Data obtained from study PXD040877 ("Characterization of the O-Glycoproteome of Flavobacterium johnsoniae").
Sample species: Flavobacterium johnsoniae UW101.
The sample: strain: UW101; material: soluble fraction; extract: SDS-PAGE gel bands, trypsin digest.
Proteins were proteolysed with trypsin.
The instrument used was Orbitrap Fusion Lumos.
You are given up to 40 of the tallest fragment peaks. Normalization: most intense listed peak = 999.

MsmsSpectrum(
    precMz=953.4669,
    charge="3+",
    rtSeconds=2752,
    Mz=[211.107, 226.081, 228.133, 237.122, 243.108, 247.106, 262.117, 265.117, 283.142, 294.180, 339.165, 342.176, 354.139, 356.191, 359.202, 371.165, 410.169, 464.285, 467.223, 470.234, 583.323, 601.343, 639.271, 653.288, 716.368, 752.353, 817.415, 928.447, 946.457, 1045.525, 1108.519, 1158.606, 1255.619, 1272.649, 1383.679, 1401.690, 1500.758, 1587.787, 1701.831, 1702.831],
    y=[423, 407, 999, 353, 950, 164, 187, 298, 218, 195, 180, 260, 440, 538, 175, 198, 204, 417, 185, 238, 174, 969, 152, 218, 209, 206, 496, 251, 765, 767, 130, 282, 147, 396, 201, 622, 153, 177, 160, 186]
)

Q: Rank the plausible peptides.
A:
1) VQNQLYTYFNSVENLVETDHGLFK	99%

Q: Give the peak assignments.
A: 294.18: y2, 464.29: y4, 601.34: y5, 716.37: y6, 817.42: y7, 946.46: y8, 1045.53: y9, 1158.61: y10, 1272.65: y11, 1401.69: y12, 1500.76: y13, 1587.79: y14, 1701.83: y15, 228.13: b2, 342.18: b3, 470.23: b4, 928.45: y8-H2O, 1255.62: y11-NH3, 1383.68: y12-H2O, 211.11: b2-NH3, 237.12: internal YT-CO, 243.11: internal QN, 247.11: internal YT-H2O, 262.12: internal FN, 265.12: internal YT, 354.14: internal TDH, 356.19: internal NQL, 371.17: internal QNQ, 1702.83: y15+i

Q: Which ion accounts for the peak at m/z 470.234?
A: The identity of the m/z 470.234 peak is b4: the first 4 residues (VQNQ), charge 1+.

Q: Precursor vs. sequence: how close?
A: The calculated value is m/z 953.4714, and the resulting error is -4.7 ppm.

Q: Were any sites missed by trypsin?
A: Missed sites: 0.